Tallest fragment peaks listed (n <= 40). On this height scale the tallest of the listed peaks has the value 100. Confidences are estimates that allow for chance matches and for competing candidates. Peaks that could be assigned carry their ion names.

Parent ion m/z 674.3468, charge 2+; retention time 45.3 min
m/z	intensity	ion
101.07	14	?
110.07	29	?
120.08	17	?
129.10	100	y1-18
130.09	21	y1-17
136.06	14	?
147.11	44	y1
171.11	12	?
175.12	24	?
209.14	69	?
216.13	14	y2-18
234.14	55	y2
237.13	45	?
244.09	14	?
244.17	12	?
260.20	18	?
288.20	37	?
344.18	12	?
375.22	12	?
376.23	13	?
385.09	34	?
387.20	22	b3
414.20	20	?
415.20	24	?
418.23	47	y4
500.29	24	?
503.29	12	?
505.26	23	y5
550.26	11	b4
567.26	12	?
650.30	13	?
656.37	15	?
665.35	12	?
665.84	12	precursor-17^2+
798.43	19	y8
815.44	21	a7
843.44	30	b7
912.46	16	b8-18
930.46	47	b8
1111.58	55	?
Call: TERYPPVSPSSK [confident, 99%]
Modified residues: none | Theoretical neutral mass: 1346.6830 Da | Mass error: -3.0 ppm | Share of listed intensity explained: 46% | Bond coverage: 6 of 11 | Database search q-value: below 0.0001 | Observed mass: 1346.679 Da | Order not fixed by the main ion series: T1-R3, P5-V7, P9-S10

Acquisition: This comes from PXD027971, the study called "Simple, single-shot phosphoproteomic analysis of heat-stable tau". Organisms in this study: Macaca mulatta and Rattus norvegicus. Heat-stable (boiled, high salt, beta-mercaptoethanol) brain lysate; DTT or TCEP reduction, iodoacetamide alkylation, trypsin digestion, C18 desalting; total or TiO2-enriched phosphopeptides; nanoAcquity C18 140 min gradient, Q Exactive Plus, top-20 DDA HCD. Sample conditions: material: dorsolateral prefrontal cortex; time: 25.3 years of age; age group: aged; extract: heat-stable fraction, total lysate (unenriched). Protease for the digest: trypsin.